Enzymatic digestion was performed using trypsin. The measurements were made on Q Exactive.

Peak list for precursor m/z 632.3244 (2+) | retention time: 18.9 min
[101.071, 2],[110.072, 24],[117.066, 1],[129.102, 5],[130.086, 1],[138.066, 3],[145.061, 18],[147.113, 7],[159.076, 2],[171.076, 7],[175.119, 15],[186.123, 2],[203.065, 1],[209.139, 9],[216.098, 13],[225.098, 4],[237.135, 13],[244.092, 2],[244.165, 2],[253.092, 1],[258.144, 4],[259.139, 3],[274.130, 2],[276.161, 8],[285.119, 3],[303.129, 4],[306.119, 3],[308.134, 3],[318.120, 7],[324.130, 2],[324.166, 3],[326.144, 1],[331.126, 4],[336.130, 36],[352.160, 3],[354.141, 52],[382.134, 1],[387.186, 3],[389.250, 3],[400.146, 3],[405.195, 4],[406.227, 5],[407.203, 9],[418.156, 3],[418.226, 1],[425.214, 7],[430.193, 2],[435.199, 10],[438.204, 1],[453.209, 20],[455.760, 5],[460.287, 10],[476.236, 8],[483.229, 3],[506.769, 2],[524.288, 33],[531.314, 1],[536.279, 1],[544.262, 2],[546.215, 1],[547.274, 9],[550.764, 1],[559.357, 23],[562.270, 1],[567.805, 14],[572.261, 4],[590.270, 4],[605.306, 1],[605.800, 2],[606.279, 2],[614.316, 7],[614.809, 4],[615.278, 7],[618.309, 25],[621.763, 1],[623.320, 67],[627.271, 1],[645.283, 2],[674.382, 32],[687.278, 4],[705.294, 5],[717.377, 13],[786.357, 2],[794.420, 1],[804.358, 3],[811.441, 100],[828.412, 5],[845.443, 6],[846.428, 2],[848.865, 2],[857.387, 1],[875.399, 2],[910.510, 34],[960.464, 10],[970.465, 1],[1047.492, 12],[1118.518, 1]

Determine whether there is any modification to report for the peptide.
No modifications to list.

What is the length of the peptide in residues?
The peptide is 11 residues long.

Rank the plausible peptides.
ESHVHDVAITR [almost certain, 99%]

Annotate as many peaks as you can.
175.119 → y1
389.250 → y3
460.287 → y4
559.357 → y5
674.382 → y6
811.441 → y7
406.227 → y7^2
910.510 → y8
455.760 → y8^2
524.288 → y9^2
567.805 → y10^2
354.141 → b3
453.209 → b4
590.270 → b5
705.294 → b6
804.358 → b7
875.399 → b8
438.204 → b8^2
259.139 → y2-NH3
794.420 → y7-NH3
336.130 → b3-H2O
435.199 → b4-H2O
572.261 → b5-H2O
687.278 → b6-H2O
786.357 → b7-H2O
857.387 → b8-H2O
970.465 → b9-H2O
326.144 → a3
425.214 → a4
562.270 → a5
623.320 → precursor-H2O^2
209.139 → internal HV-CO
225.098 → internal SH
237.135 → internal HV
253.092 → internal HD
324.166 → internal SHV
352.160 → internal VHD
110.072 → imm H

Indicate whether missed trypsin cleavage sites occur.
There are none.

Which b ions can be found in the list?
b3, b4, b5, b6, b7 and b8.

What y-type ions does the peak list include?
y1, y3, y4, y5, y6, y7, y8, y9 and y10.